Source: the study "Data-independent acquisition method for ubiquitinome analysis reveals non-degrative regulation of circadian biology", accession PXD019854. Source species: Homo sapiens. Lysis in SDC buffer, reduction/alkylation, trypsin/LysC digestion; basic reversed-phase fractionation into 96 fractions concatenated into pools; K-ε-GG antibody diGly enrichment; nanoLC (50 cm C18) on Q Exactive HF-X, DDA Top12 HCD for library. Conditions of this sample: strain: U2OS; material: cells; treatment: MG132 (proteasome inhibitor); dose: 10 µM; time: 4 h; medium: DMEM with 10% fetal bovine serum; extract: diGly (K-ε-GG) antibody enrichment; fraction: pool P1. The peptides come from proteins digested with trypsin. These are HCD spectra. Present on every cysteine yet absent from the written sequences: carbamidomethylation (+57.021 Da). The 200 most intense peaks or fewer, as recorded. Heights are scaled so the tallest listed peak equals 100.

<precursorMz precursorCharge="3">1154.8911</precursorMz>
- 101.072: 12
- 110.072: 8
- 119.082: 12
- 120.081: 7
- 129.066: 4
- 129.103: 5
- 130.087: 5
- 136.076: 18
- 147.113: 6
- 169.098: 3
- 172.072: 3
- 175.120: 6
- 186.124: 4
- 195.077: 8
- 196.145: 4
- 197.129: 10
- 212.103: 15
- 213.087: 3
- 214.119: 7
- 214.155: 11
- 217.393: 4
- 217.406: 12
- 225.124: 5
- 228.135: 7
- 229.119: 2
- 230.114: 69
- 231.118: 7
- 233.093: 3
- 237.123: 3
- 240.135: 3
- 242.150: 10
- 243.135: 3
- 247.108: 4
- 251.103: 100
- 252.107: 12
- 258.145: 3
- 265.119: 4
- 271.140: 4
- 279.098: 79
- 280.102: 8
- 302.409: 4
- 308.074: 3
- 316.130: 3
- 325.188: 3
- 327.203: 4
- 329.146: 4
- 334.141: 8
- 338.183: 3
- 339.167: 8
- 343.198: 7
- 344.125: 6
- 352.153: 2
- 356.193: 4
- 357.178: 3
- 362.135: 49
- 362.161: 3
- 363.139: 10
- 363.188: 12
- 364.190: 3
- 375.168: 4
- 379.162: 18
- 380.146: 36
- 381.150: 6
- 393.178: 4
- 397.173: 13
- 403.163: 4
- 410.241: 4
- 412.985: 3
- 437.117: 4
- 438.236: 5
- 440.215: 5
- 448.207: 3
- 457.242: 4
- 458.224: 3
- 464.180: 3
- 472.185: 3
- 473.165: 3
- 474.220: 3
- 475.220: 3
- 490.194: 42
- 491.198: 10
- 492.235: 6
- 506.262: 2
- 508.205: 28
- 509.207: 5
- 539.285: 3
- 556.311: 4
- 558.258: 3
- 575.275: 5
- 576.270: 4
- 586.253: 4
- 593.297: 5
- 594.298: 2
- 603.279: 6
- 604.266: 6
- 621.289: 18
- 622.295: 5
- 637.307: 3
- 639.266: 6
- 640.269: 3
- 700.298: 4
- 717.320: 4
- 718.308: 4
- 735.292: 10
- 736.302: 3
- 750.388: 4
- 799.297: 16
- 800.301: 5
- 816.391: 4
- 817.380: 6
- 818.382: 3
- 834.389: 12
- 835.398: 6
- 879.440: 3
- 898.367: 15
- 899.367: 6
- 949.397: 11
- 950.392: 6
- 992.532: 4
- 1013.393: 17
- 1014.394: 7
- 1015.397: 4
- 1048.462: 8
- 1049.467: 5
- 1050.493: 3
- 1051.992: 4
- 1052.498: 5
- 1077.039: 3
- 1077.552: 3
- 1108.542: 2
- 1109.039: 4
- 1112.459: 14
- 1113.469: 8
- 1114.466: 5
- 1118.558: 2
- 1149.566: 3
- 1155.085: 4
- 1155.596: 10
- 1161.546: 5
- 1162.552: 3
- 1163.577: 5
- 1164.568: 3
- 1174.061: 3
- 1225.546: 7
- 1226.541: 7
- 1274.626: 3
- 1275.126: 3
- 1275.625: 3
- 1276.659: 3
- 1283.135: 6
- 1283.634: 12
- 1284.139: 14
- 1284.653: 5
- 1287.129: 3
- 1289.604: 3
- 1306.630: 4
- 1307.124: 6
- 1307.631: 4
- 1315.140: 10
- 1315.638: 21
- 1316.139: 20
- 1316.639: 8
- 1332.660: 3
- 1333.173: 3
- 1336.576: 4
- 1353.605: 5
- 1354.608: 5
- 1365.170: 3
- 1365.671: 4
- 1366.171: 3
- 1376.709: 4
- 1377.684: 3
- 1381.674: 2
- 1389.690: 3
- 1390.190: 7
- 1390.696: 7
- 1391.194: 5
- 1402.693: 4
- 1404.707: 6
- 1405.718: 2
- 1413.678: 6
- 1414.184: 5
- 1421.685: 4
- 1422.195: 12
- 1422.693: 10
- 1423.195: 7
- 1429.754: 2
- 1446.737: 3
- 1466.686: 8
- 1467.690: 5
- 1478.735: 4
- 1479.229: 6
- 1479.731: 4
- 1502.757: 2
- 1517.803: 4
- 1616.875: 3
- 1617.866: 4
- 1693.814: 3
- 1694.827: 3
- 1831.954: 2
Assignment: DYTQINVGNLELSANHNILQIVDVCM[+15.9949]ESEK
Probability: 99%
Alternative assignments: none
Precursor mass error: +2.1 ppm | Matched intensity: 74% | Bond coverage: 20 of 29 | Source protein: Probable ATP-dependent RNA helicase DDX17 (DDX17, Q92841) | Position in protein: 373-402 | Species: Homo sapiens
Peak annotations: 147.113 = y1 | 363.188 = y3 | 492.235 = y4 | 639.266 = y5 | 799.297 = y6 | 898.367 = y7 | 1013.393 = y8 | 1112.459 = y9 | 1225.546 = y10 | 1353.605 = y11 | 1466.686 = y12 | 1693.814 = y14 | 1051.992 = y18++ | 1108.542 = y19++ | 1315.140 = y23++ | 1421.685 = y25++ | 279.098 = b2 | 380.146 = b3 | 508.205 = b4 | 621.289 = b5 | 1118.558 = b10 | 129.103 = y1-H2O | 130.087 = y1-NH3 | 258.145 = y2-H2O | 474.220 = y4-H2O | 949.397 = y8-CH4SO | 1048.462 = y9-CH4SO | 1161.546 = y10-CH4SO | 1289.604 = y11-CH4SO | 1336.576 = y11-NH3 | 1402.693 = y12-CH4SO | 1283.135 = y23-CH4SO++ | 1306.630 = y23-NH3++ | 1389.690 = y25-CH4SO++ | 362.135 = b3-H2O | 490.194 = b4-H2O | 603.279 = b5-H2O | 604.266 = b5-NH3 | 717.320 = b6-H2O | 718.308 = b6-NH3 | 816.391 = b7-H2O | 817.380 = b7-NH3 | 251.103 = a2 | 352.153 = a3 | 593.297 = a5 | 172.072 = int. GN | 186.124 = int. NV-CO | 212.103 = int. TQ-H2O | 214.119 = int. NV | 214.155 = int. QI-CO | 225.124 = int. LE-H2O | 228.135 = int. IN | 230.114 = int. TQ | 237.123 = int. YT-CO | 242.150 = int. QI | 243.135 = int. LE | 247.108 = int. YT-H2O | 265.119 = int. YT | 271.140 = int. NVG | 308.074 = int. CM[+15.9949] | 325.188 = int. TQI-H2O | 327.203 = int. INV | 339.167 = int. NLE-H2O | 343.198 = int. TQI | 356.193 = int. QIN | 357.178 = int. NLE | 375.168 = int. YTQ-H2O | 393.178 = int. YTQ | 437.117 = int. CM[+15.9949]E | 457.242 = int. TQIN | 506.262 = int. YTQI | 101.072 = imm Q | 110.072 = imm H | 136.076 = imm Y | 231.118 = int. TQ 13C | 252.107 = a2 13C | 280.102 = b2 13C | 363.139 = b3-H2O 13C | 364.190 = y3 13C | 381.150 = b3 13C | 491.198 = b4-H2O 13C | 509.207 = b4 13C | 594.298 = a5 13C | 622.295 = b5 13C | 640.269 = y5 13C | 800.301 = y6 13C | 818.382 = b7-NH3 13C | 899.367 = y7 13C | 950.392 = y8-CH4SO 13C | 1014.394 = y8 13C | 1015.397 = y8 13C2 | 1049.467 = y9-CH4SO 13C | 1052.498 = y18++ 13C | 1109.039 = y19++ 13C | 1113.469 = y9 13C | 1114.466 = y9 13C2 | 1162.552 = y10-CH4SO 13C | 1226.541 = y10 13C | 1283.634 = y23-CH4SO++ 13C | 1284.139 = y23-CH4SO++ 13C2 | 1307.124 = y23-NH3++ 13C | 1307.631 = y23-NH3++ 13C2 | 1315.638 = y23++ 13C | 1316.139 = y23++ 13C2 | 1316.639 = y23++ 13C3 | 1354.608 = y11 13C | 1390.190 = y25-CH4SO++ 13C | 1390.696 = y25-CH4SO++ 13C2 | 1391.194 = y25-CH4SO++ 13C3 | 1422.195 = y25++ 13C | 1422.693 = y25++ 13C2 | 1423.195 = y25++ 13C3 | 1467.690 = y12 13C | 1694.827 = y14 13C